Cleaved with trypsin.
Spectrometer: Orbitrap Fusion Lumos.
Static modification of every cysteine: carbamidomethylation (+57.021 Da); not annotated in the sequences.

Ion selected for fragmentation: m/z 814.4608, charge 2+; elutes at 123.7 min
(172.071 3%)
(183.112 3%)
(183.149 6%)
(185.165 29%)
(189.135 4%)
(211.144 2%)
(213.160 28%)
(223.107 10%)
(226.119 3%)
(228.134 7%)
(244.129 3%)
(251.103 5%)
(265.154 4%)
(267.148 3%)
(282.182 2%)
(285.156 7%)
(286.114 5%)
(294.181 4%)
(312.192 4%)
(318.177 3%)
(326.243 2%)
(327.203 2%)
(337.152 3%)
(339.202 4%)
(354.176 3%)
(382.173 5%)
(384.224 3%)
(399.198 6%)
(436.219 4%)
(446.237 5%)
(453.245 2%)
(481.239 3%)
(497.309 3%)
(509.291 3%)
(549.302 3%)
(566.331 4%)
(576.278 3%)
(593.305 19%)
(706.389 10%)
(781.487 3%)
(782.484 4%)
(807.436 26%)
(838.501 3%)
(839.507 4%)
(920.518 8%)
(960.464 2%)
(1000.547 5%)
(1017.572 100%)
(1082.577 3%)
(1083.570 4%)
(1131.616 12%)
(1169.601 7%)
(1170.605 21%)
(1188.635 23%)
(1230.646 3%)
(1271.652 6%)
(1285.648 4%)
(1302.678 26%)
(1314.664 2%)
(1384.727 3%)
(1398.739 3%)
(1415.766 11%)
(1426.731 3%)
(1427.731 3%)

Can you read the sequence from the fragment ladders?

Precursor m/z 814.4608 at 2+ works out to 1626.907 Da neutral mass.

y series, read from the C-terminus, beginning at water plus a proton (19.018):
y? 189.135: +170.117 = a gap (could be A + V, or G + L/I, in either order)
y? 318.177: +129.042 = E
y? 446.237: +128.060 = Q
y? 593.305: +147.068 = F
y? 706.389: +113.084 = L/I
y? 807.436: +101.047 = T
y? 920.518: +113.082 = L/I
y? 1017.572: +97.054 = P
y? 1131.616: +114.044 = N
y? 1188.635: +57.019 = G
y? 1302.678: +114.043 = N
y? 1415.766: +113.088 = L/I
From the final y ion to the full peptide (MH+): 212.15 = a gap (could be L/I + V, in either order)

Start at 1.007 (a proton) and follow the b series from the N-terminus:
b2 213.160: +212.153 = a gap (could be L/I + V, in either order)
b3 326.243: +113.083 = L/I
b5 497.309: +171.066 = a gap (could be G + N, in either order)

Sequence with mass gaps: [212.153]LNGNPLTLFQE[170.117]. Leu and Ile weigh the same, so both are written L.

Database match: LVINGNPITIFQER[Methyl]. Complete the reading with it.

LV weighs 212.152, for the gap of 212.153.
R[Methyl] weighs 170.117, for the gap of 170.117.
Its calculated mass is 1626.909 Da, and the precursor gives 1626.907.

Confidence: 0.85
Explained peaks:
172.071  int(NG)
183.149  int(PI-CO)
185.165  a2
189.135  y1
211.144  int(PI)
213.160  b2
228.134  int(IN)
285.156  int(ING)
286.114  int(NGN)
294.181  int(PIT-H2O)
312.192  int(PIT)
318.177  y2
326.243  b3
327.203  int(VIN)
384.224  int(VING)
399.198  int(INGN)
446.237  y3
497.309  b5
509.291  y8²⁺
576.278  y4-NH3
593.305  y4
706.389  y5
807.436  y6
920.518  y7
1000.547  y8-NH3
1017.572  y8
1131.616  y9
1188.635  y10
1285.648  y11-NH3
1302.678  y11
1398.739  y12-NH3
1415.766  y12